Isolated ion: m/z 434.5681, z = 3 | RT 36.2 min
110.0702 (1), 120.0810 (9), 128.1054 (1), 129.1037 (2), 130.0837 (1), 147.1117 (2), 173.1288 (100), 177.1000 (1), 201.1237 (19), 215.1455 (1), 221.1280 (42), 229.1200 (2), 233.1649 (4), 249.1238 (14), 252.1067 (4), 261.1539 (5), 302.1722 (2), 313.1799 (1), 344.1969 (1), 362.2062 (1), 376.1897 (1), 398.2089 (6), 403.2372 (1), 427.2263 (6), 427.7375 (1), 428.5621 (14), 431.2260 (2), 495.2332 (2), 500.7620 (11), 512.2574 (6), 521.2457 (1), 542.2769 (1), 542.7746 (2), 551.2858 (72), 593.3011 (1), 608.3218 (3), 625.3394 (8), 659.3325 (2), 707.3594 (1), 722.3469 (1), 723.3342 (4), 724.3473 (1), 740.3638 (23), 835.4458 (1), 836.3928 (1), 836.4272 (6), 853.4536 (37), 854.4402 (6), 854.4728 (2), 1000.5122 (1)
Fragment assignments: y1 at 147.1117, y2 at 261.1539, y3 at 398.2089, y4 at 512.2574, y5 at 625.3394, y5++ at 313.1799, y6 at 740.3638, y7 at 853.4536, y7++ at 427.2263, y8 at 1000.5122, y8++ at 500.7620, y9++ at 551.2858, b2 at 201.1237, b3 at 302.1722, y1-NH3 at 130.0837, y4-NH3 at 495.2332, y5-NH3 at 608.3218, y6-H2O at 722.3469, y6-NH3 at 723.3342, y7-H2O at 835.4458, y7-NH3 at 836.4272, y9-H2O++ at 542.2769, y9-NH3++ at 542.7746, b4-H2O at 431.2260, b6-H2O at 659.3325, a2 at 173.1288, prec-H2O+++ at 428.5621, internal TF-CO at 221.1280, internal TF at 249.1238, internal NH at 252.1067, internal LTF-H2O at 344.1969, internal LTF at 362.2062, immonium H at 110.0702, immonium F at 120.0810
Interpretation: SLTFLDLNHNK
Certainty: 99%
Modified residues: none
Formula: C58H92N16O18
Theoretical neutral mass: 1300.6776 Da
Precursor mass error: +3.8 ppm
Cleavages seen: 9 of 10
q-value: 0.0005
Order not shown by the fragments: S1-L2

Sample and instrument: The sample analysed here came from Cannabis sativa. The sample: material: hypocotyl; treatment: cadmium + silicon. The proteins had been digested by trypsin. Peptides were fragmented with CID and the spectra were recorded on TripleTOF 6600.